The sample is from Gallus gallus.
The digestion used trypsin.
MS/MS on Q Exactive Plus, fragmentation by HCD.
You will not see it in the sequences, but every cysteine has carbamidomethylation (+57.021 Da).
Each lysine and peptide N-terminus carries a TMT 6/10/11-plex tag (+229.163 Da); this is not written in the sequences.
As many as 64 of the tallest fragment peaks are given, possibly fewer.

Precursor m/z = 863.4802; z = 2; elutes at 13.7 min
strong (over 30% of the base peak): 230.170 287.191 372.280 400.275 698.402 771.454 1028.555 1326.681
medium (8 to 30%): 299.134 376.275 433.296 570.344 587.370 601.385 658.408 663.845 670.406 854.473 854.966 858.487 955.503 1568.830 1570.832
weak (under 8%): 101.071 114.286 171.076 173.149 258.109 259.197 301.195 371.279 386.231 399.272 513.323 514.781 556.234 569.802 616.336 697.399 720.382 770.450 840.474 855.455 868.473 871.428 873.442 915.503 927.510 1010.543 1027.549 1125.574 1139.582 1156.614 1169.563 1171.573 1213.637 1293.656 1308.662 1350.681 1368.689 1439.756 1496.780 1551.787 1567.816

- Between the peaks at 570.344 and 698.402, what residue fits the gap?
  Subtraction gives 128.058, which matches the residue mass of glutamine (Q) (128.059).

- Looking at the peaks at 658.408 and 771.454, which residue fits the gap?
  A residue mass of 113.048, that of proline (P) with oxidation, matches the observed gap of 113.046.

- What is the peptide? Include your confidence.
  GLP(+15.99)GQP(+15.99)GSP(+15.99)GPAGK (confidence 90%)

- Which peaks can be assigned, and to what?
  101.071 [Imm-Q], 171.076 [int(P(+15.99)G)], 230.170 [intact tag], 258.109 [int(P(+15.99)GS)], 259.197 [a1], 287.191 [b1], 299.134 [int(P(+15.99)GQ)], 372.280 [a2], 376.275 [y1], 400.275 [b2], 433.296 [y2], 513.323 [b3], 514.781 [y9^2], 556.234 [int(P(+15.99)GQP(+15.99)GS)], 569.802 [y10-18^2], 570.344 [b4], 601.385 [y4], 658.408 [y5], 663.845 [y12^2], 670.406 [a5], 698.402 [b5], 720.382 [y13^2], 771.454 [y6], 840.474 [y7-18], 854.473 [parent-18^2], 854.966 [parent-17^2], 858.487 [y7], 868.473 [b7], 915.503 [y8], 927.510 [a8], 955.503 [b8], 1010.543 [y9-18], 1028.555 [y9], 1125.574 [b10], 1139.582 [y10-17], 1156.614 [y10], 1213.637 [y11], 1293.656 [b12], 1308.662 [y12-18], 1326.681 [y12], 1350.681 [b13], 1439.756 [y13]

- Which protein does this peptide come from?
  Collagen alpha-2(I) chain (COL1A2, P02467), residues 450 to 463.